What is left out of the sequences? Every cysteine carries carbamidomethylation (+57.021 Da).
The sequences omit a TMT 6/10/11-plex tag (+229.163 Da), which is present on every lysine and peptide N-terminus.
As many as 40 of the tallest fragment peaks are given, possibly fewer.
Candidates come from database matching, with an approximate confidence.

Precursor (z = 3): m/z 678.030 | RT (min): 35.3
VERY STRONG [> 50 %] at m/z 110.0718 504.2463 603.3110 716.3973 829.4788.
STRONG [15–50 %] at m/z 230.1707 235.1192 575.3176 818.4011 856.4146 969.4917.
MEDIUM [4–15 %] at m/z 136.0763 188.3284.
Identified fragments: 856.4146 y8; 969.4917 y9 +I; 504.2463 b2 +NC; 603.3110 b3 +V; 716.3973 b4 +I; 829.4788 b5 +L; 575.3176 a3; 235.1192 PH internal; 110.0718 immonium H; 136.0763 immonium Y; 230.1707 tag ion
Candidate peptides:
1. NCVILPHIASASYTTR (confidence 0.90)
Chemical formula: C86[13C]4H147N24[15N]O26S
Theoretical neutral mass: 2031.0774 Da
Share of listed intensity explained: 95%
Backbone bonds with an ion: 6 of 15
Taxon: Danio rerio

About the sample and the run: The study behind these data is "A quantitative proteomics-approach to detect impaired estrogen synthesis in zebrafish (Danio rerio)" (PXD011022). The sample originates from Danio rerio. Sample details: material: liver; time: 21 days exposure. Enzyme used for proteolysis: trypsin. Measured on Q Exactive.